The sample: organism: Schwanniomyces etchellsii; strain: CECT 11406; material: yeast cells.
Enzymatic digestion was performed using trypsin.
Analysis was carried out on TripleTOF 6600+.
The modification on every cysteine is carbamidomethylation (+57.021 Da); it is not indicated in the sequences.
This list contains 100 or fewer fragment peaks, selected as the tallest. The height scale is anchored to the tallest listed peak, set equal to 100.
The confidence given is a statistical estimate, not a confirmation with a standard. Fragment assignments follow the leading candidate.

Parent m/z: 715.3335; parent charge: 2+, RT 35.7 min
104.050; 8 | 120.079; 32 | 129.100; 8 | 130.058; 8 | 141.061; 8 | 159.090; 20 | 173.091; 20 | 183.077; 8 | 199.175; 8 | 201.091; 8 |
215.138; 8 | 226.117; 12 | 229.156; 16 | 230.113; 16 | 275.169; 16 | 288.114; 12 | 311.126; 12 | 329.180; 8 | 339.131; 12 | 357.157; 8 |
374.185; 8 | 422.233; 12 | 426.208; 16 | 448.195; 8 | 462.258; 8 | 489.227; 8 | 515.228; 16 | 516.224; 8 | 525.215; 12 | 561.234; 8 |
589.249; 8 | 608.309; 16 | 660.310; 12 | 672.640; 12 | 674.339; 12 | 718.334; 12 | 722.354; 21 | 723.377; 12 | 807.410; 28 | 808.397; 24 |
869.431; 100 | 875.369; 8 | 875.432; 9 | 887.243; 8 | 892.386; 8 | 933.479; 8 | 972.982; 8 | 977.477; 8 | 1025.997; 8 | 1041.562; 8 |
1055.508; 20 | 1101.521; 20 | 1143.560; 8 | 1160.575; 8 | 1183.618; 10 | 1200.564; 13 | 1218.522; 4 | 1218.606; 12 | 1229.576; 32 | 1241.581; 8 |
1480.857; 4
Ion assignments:
ion	m/z
y7	869.431
y10	1229.576
Imm-F	120.079
y6	722.354
Imm-W	159.090
a2	173.091
y8	1055.508
y3	275.169
y5	608.309
b3	288.114
y4	422.233
b2-H2O	183.077
b2	201.091
int WFN	448.195
b5	561.234
Top candidate: EASSWFNWFGAK
Posterior probability: 0.99
Lower-ranked matches: none found
Precursor mass error: +4.3 ppm | Backbone bonds with an ion: 8 of 11 | Residues the ladder does not order: E1-A2, G10-K12